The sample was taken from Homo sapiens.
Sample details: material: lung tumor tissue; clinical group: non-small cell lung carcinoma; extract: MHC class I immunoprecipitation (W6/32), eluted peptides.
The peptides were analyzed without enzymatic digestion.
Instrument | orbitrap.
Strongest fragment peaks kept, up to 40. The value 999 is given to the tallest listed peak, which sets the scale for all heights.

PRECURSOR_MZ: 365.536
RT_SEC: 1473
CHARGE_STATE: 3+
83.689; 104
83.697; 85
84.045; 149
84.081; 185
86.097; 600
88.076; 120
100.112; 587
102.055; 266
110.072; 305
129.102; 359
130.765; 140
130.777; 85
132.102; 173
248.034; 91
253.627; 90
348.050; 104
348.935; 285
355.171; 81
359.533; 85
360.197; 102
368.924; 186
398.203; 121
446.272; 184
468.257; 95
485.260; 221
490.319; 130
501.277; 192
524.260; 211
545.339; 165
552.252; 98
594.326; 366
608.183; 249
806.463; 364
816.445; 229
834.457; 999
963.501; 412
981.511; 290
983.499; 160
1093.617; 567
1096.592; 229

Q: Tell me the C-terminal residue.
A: Residue: leucine or isoleucine (L/I).

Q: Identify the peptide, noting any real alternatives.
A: ERSKPVHEL
Certainty: 99%

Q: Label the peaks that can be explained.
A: E-H2O immonium 84.045, K-NH3 immonium 84.081, L/I immonium 86.097, a1 102.055, H immonium 110.072, y1 132.102, b3-H2O 355.171, parent-H2O+++ 359.533, y3 398.203, b4 501.277, y5 594.326, a7 806.463, b7-H2O 816.445, b7 834.457, b8 963.501

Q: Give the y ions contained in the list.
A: y1, y3 and y5.

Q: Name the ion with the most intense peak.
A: At m/z 834.457 the ion is b7, which denotes the first 7 residues (ERSKPVH), charge 1+.

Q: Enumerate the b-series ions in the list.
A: b4, b7 and b8.